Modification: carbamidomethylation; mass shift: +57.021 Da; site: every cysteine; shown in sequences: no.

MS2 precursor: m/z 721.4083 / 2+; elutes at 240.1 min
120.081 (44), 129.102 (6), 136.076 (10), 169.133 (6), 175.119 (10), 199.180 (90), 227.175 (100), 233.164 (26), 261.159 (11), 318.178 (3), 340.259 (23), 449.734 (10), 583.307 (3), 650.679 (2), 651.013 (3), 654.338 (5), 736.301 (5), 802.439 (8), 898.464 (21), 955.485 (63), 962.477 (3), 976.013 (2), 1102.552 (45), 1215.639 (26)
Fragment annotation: 120.081 (imm. F) | 129.102 (y1-H2O) | 199.180 (a2) | 227.175 (b2) | 233.164 (LF-CO internal) | 261.159 (LF internal) | 318.178 (LFG internal) | 340.259 (b3) | 449.734 (y8(2+)) | 583.307 (y5) | 654.338 (y6) | 898.464 (y8) | 955.485 (y9) | 1102.552 (y10) | 1215.639 (y11)
Suggested sequence: LILFGPFATFSTK
Probability: 0.99
Competing matches: none
Formula: C72H108N14O17
Error: +0.2 ppm
Share of listed intensity explained: 91%
From protein: Probable malate:quinone oxidoreductase 3 (mqo3, Q88IS4)

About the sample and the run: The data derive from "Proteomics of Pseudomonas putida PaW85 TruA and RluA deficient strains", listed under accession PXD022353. The sample was prepared from Pseudomonas putida KT2440. The sample: strain: PaW85 (KT2440 isogenic); material: whole cells; genotype: wild type; medium: M9 glucose + casamino acids; time: mid-log phase. The proteins underwent trypsin digestion. Instrument: LTQ Orbitrap XL.